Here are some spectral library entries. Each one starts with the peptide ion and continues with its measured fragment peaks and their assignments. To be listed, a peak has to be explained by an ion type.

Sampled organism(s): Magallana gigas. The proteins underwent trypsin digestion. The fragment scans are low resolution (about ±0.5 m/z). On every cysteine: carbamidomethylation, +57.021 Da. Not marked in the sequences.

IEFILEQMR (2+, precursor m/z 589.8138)
243.1 31 b2
390.3 26 b3
434.3 16 y3
503.3 31 b4
563.3 62 y4
616.4 27 b5
676.3 67 y5
789.4 31 y6
936.4 100 y7
How sure: 99%

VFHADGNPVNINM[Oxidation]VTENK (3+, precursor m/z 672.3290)
419.9 71 b8²⁺
455.4 62 b4
469.4 51 b9²⁺
491.3 23 y4
526.4 46 b10²⁺
583.0 38 b11²⁺
590.3 100 y5
591.5 18 y5 M+1
627.4 17 b6
713.5 37 b13²⁺
741.3 34 b7
763.0 30 b14²⁺
804.6 21 b15-H2O²⁺
813.6 23 b15²⁺
851.4 45 y7
852.5 22 y7 M+1
878.1 27 b16²⁺
935.1 29 b17²⁺
937.3 20 b9
1078.5 70 y9
1079.5 31 y9 M+1
How sure: 99%

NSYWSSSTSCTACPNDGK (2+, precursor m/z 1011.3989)
365.3 13 b3
512.3 9 y5-H2O
530.3 100 y5
531.3 32 y5 M+1
551.3 9 b4
620.2 7 b5-H2O
672.3 8 y6-H2O
673.3 14 y6-NH3
690.3 75 y6
691.4 20 y6 M+1
707.5 6 b6-H2O
761.3 30 y7
762.4 8 y7 M+1
829.6 20 y15²⁺
862.4 29 y8
863.5 7 y8 M+1
911.0 28 y16²⁺
982.5 8 b9-H2O
1022.5 10 y9
1023.4 7 y9 M+1
1109.4 27 y10
1110.4 18 y10 M+1
1142.4 7 b10-H2O
1210.5 21 y11
1211.5 13 y11 M+1
1244.5 6 b11-NH3
1261.6 8 b11
1297.5 27 y12
1298.5 16 y12 M+1
1315.5 16 b12-NH3
1316.6 8 b12-NH3 M+1
1332.5 16 b12
1333.5 11 b12 M+1
1384.6 28 y13
1385.6 17 y13 M+1
1471.6 43 y14
1472.6 25 y14 M+1
1475.6 23 b13-NH3
1476.6 10 b13-NH3 M+1
1492.6 46 b13
1493.6 28 b13 M+1
1657.8 15 y15
1658.8 9 y15 M+1
1818.7 7 b16
1819.8 7 b16 M+1
How sure: 99%